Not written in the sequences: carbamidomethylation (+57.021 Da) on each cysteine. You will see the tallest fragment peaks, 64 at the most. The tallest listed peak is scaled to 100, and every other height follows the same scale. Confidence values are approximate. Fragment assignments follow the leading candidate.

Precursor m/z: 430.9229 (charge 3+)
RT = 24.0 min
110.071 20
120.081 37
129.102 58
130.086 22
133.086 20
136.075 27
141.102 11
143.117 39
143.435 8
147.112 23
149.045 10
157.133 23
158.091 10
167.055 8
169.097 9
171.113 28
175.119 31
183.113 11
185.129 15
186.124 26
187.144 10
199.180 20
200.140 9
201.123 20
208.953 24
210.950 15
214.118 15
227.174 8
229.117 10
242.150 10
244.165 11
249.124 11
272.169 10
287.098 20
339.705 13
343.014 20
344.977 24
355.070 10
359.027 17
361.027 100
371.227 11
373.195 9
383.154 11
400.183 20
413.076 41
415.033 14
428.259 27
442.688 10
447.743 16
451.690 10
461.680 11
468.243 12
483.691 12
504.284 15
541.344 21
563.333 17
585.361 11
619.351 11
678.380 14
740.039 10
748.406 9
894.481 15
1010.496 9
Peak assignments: y1 (175.119), y3++ (186.124), y4 (428.259), y5 (541.344), y6++ (339.705), y8 (894.481), y8++ (447.743), y9++ (504.284), b2 (171.113), y1-NH3 (158.091), a2 (143.117), imm(H) (110.071)
Call: VAILTDHLGPVR
Chance of being right: 0.99
Modifications: none
Error: +1.0 ppm
Backbone bonds with an ion: 8 of 11
Precursor neutral mass: 1289.747 Da

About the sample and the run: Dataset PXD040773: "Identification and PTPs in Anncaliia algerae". organism=Anncaliia algerae. Spores germinated 2 h at 20 °C; polar tubes sonicated and purified by centrifugation; proteins extracted (total SDS/DTT, SDS, or sequential SDS then DTT), trypsin digested; nano-LC C18, Q Exactive HF-X, data-dependent acquisition, Mascot search. Sample details: material: purified polar tubes from germinated spores; extract: total extract: 2.5% SDS with 100 mM DTT. Proteins were subjected to digestion with trypsin. The fragments were produced by HCD.